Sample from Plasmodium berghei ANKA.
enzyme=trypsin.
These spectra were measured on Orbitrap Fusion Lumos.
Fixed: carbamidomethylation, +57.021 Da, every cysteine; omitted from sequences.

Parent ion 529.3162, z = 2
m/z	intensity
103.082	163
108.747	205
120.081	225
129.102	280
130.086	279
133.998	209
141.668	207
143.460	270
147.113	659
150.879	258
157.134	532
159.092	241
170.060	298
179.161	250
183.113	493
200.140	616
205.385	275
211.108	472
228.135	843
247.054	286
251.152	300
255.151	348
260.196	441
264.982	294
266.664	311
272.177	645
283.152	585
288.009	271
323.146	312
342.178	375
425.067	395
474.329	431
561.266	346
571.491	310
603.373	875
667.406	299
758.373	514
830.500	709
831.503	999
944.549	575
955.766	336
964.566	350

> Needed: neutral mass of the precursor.
Applying (m/z − 1.00728) × 2 yields 1056.618 Da.

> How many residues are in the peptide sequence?
Residues: 9.

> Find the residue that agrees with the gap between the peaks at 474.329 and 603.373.
With a residue mass of 129.043, glutamate (E) matches the gap of 129.044.

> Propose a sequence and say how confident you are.
1. LNNLETILK	high, 99%

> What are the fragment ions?
y1-H2O = 129.102, y1-NH3 = 130.086, y1 = 147.113, a2 = 200.140, b2-NH3 = 211.108, b2 = 228.135, y2 = 260.196, b3 = 342.178, y4 = 474.329, y5 = 603.373, y7 = 830.500, y8 = 944.549

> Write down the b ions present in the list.
b2 and b3.